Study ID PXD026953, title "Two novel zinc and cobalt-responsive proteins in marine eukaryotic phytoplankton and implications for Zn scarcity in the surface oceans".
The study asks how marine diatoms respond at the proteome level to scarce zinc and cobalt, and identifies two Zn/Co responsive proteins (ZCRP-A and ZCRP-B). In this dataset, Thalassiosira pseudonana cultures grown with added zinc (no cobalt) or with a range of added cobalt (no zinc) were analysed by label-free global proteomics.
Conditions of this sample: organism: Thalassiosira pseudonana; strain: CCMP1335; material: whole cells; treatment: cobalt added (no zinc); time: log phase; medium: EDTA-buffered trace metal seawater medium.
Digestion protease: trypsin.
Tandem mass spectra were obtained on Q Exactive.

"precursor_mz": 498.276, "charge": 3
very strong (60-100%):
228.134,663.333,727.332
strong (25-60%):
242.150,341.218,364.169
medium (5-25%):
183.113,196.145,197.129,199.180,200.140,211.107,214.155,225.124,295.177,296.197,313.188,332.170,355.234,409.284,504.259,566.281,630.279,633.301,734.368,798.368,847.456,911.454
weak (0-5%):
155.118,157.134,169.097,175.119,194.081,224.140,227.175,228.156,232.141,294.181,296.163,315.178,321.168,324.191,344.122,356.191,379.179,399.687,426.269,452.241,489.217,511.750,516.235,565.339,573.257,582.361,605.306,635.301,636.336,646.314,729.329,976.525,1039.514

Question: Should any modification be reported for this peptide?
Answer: Yes. Modification entry: oxidation on M12.

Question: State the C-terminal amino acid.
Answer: Residue: arginine (R).

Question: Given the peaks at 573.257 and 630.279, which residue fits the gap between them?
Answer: A difference of 57.022 is observed; it matches glycine (G), residue mass 57.021.

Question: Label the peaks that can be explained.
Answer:
m/z 228.134: b2
m/z 663.333: y7-CH4SO
m/z 727.332: y7
m/z 242.150: internal-LQ
m/z 341.218: b3
m/z 364.169: y7^2
m/z 355.234: internal-LLQ
m/z 734.368: y8-CH4SO
m/z 630.279: y6
m/z 211.107: b2-NH3
m/z 200.140: a2
m/z 798.368: y8
m/z 214.155: internal-LQ-CO
m/z 313.188: internal-QLA
m/z 332.170: y7-CH4SO^2
m/z 847.456: y9-CH4SO
m/z 911.454: y9
m/z 566.281: y6-CH4SO
m/z 199.180: internal-LL-CO
m/z 1039.514: y10
m/z 582.361: b5
m/z 175.119: y1
m/z 232.141: y2
m/z 324.191: b3-NH3
m/z 511.750: y10-NH3^2
m/z 315.178: y3-CH4SO
m/z 426.269: internal-LQLA
m/z 516.235: y4
m/z 573.257: y5
m/z 565.339: b5-NH3
m/z 379.179: y3
m/z 227.175: internal-LL
m/z 399.687: y8^2
m/z 169.097: internal-AP

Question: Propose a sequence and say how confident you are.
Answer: LNLLQLAPGGHM[Oxidation]GR
Probability: 0.99

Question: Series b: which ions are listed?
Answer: b2, b3 and b5.

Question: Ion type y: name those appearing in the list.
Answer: y1, y2, y3, y4, y5, y6, y7, y8, y9 and y10.

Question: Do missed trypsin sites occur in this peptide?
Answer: No, none.

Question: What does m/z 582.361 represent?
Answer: For m/z 582.361, the assignment is b5: the first 5 residues (LNLLQ), charge 1+.